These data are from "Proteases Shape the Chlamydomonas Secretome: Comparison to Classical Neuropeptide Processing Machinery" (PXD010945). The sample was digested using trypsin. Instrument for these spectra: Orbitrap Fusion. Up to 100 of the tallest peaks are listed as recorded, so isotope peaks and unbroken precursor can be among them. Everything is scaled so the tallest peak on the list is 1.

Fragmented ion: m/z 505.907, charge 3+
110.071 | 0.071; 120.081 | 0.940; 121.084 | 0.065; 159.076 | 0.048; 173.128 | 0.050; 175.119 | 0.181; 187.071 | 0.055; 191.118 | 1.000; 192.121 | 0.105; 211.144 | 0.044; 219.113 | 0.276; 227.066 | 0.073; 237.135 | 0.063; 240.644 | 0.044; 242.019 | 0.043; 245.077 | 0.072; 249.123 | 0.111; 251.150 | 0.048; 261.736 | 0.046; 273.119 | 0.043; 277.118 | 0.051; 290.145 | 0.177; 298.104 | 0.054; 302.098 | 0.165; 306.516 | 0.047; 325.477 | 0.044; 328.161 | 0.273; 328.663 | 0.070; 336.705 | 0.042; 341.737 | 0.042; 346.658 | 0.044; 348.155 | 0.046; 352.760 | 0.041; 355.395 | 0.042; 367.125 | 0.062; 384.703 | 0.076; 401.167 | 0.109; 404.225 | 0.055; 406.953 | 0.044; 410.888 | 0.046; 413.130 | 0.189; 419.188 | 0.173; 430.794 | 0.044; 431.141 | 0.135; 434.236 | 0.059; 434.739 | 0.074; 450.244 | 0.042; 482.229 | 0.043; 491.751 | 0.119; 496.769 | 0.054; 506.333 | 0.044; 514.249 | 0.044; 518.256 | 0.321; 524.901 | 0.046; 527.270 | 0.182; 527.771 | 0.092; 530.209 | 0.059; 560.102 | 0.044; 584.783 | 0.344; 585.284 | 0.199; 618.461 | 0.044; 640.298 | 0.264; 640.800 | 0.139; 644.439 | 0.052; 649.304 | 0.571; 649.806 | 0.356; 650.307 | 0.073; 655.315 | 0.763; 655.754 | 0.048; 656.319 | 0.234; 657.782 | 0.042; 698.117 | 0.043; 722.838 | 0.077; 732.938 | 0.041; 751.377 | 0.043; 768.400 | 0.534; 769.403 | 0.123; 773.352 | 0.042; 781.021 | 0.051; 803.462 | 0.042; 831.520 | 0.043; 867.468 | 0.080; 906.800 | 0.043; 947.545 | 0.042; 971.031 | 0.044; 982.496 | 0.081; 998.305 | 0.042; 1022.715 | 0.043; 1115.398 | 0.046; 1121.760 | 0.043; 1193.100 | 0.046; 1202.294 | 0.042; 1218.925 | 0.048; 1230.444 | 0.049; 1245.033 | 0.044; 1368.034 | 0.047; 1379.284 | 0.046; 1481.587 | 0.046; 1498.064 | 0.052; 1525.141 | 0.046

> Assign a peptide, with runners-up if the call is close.
AFEDADVIHVEDR 99%

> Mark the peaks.
- imm. H, 110.071
- imm. F, 120.081
- imm. F 13C, 121.084
- int. DA-CO, 159.076
- y1, 175.119
- int. DA, 187.071
- a2, 191.118
- a2 13C, 192.121
- b2, 219.113
- int. ED-H2O, 227.066
- int. HV, 237.135
- int. ED, 245.077
- int. FE-CO, 249.123
- int. IH, 251.150
- y2-NH3, 273.119
- int. FE, 277.118
- y2, 290.145
- int. DAD, 302.098
- y5++, 328.161
- y5++ 13C, 328.663
- b3, 348.155
- y6++, 384.703
- int. DADV, 401.167
- y3, 419.188
- int. EDAD, 431.141
- y7++, 434.236
- y12+++, 482.229
- y8++, 491.751
- y4, 518.256
- y9++, 527.270
- y9++ 13C, 527.771
- y10++, 584.783
- y10++ 13C, 585.284
- y11-H2O++, 640.298
- y11-H2O++ 13C, 640.800
- y11++, 649.304
- y11++ 13C, 649.806
- y11++ 13C2, 650.307
- y5, 655.315
- y5 13C, 656.319
- y12++, 722.838
- y6-NH3, 751.377
- y6, 768.400
- y6 13C, 769.403
- y7, 867.468
- y8, 982.496